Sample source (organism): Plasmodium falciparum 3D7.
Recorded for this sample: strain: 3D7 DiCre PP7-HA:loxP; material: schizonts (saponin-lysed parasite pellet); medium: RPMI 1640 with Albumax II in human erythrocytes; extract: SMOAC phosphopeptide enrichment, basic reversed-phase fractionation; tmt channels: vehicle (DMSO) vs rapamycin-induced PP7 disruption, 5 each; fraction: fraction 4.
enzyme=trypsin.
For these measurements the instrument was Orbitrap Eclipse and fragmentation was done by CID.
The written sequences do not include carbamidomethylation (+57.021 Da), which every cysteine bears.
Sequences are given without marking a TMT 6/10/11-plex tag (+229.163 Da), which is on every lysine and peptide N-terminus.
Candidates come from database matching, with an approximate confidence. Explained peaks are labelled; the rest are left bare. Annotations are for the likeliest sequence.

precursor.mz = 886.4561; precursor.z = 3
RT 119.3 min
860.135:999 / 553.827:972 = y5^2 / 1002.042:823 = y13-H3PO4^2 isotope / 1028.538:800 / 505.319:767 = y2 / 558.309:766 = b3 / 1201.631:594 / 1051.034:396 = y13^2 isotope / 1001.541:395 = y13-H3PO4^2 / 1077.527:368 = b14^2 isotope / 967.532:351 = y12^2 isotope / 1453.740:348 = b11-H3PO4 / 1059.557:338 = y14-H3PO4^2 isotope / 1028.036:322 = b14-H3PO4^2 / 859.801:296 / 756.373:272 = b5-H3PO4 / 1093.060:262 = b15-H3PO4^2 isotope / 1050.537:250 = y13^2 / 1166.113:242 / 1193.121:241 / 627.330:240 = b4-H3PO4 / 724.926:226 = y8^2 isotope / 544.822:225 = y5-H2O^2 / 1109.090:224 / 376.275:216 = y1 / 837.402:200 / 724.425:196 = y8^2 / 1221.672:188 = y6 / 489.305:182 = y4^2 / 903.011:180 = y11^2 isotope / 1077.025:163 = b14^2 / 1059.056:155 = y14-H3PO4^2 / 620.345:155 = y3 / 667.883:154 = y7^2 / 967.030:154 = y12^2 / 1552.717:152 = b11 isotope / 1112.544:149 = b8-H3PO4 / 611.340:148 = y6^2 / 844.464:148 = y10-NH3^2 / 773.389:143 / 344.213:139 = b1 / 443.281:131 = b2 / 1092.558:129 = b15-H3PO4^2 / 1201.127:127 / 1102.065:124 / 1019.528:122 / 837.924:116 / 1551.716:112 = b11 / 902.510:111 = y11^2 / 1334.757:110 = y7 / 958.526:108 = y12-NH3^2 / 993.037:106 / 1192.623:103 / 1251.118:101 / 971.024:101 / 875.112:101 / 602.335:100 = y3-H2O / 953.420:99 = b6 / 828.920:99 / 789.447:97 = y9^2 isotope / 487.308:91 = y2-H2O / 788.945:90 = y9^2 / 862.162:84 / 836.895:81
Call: NVDS(+79.97)EVQEIIDEKDEK, probability 0.99
Monoisotopic mass: 2656.3453 Da | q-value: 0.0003 | From protein: Early transcribed membrane protein 10.2 (PF3D7_1033200, Q8IJ76) | Position in protein: 83-98 | Organism: Plasmodium falciparum